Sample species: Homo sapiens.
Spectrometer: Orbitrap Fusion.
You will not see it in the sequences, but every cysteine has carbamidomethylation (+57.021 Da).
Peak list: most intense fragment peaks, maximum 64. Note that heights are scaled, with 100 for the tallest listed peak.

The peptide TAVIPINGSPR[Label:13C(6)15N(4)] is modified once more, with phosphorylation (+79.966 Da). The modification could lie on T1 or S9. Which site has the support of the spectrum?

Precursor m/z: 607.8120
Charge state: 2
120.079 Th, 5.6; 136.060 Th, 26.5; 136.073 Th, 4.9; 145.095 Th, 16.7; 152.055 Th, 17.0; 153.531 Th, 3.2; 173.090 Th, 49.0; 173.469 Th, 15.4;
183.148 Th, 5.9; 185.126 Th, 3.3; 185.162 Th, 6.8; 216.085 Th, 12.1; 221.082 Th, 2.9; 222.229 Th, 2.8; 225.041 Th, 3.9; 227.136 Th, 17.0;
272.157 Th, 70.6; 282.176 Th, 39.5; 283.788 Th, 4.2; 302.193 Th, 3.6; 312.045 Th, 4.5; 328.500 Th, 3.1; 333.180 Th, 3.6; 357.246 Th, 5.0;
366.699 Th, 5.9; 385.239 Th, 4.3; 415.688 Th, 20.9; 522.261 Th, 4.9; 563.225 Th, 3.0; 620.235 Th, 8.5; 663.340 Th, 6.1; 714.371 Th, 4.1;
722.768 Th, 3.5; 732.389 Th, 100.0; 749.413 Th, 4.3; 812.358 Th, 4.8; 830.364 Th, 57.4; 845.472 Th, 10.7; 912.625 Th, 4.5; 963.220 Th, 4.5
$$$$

The modification lies on S9, hence TAVIPINGS[Phospho]PR[Label:13C(6)15N(4)]. Putting the modification on S9 matches b2 at 173.090, b3 at 272.157 and y7 at 830.364; putting it on T1 does not.

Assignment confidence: confident
Identified fragments:
| m/z | ion |
|---|---|
| 145.10 | a2 |
| 173.09 | b2 |
| 185.13 | y1 |
| 272.16 | b3 |
| 282.18 | y2 |
| 357.25 | a4 |
| 366.70 | y7-H3PO4²⁺ |
| 385.24 | b4 |
| 415.69 | y7²⁺ |
| 522.26 | y5-H3PO4 |
| 620.24 | y5 |
| 732.39 | y7-H3PO4 |
| 749.41 | b8-NH3 |
| 812.36 | y7-H2O |
| 830.36 | y7 |
| 845.47 | y8-H3PO4 |